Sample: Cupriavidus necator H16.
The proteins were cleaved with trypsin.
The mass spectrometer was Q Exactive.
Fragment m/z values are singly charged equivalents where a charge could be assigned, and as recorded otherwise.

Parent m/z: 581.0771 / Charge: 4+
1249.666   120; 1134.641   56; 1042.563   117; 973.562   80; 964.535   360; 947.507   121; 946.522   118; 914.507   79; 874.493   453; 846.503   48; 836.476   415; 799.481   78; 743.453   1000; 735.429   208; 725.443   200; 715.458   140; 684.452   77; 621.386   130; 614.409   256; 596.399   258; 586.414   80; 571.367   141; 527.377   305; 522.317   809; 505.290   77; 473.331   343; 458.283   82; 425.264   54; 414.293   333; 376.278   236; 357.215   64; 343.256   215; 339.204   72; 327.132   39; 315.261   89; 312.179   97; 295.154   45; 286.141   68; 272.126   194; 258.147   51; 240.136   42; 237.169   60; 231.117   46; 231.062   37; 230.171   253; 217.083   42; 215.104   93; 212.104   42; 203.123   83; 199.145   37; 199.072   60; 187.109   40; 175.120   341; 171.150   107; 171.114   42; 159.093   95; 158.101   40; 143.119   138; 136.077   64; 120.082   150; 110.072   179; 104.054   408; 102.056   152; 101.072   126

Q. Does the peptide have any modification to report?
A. Yes. What should be reported: a TMT 6/10/11-plex tag on the N-terminus.

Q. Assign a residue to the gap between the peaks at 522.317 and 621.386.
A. The gap equals 99.069 and corresponds to valine (V), which has a residue mass of 99.068.

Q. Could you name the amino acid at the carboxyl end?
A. R = arginine.

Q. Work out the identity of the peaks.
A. {"y1": 175.120, "y2": 312.179, "y3": 425.264, "y4": 522.317, "y5": 621.386, "y6": 735.429, "y7": 836.476, "y8": 964.535, "y10": 1134.641, "y11": 1249.666, "b1": 343.256, "b2": 414.293, "b3": 527.377, "b4": 614.409, "b5": 743.453, "b6": 874.493, "b7": 973.562, "y2-NH3": 295.154, "y4-NH3": 505.290, "y8-H2O": 946.522, "y8-NH3": 947.507, "b4-H2O": 596.399, "b5-H2O": 725.443, "a1": 315.261, "a4": 586.414, "a5": 715.458, "a6": 846.503, "internal GI-CO": 143.119, "internal GI": 171.114, "internal VV-CO": 171.150, "internal VD-CO": 187.109, "internal SE-H2O": 199.072, "internal VV": 199.145, "internal MV-CO": 203.123, "internal VD": 215.104, "internal SE": 217.083, "internal MV": 231.117, "internal VDG": 272.126, "internal DGI": 286.141, "imm(Q)": 101.072, "imm(E)": 102.056, "imm(M)": 104.054, "imm(H)": 110.072, "tag ion": 230.171}

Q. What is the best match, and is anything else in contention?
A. [+229.1629]-IALSEMVVDGIQTNVPLHR (near certain, 99%)

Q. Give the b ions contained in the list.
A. b1, b2, b3, b4, b5, b6 and b7.

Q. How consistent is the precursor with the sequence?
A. Theoretical m/z 581.0767; mass error +0.7 ppm.

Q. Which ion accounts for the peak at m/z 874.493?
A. m/z 874.493: b6, the first 6 residues (IALSEM), charge 1+.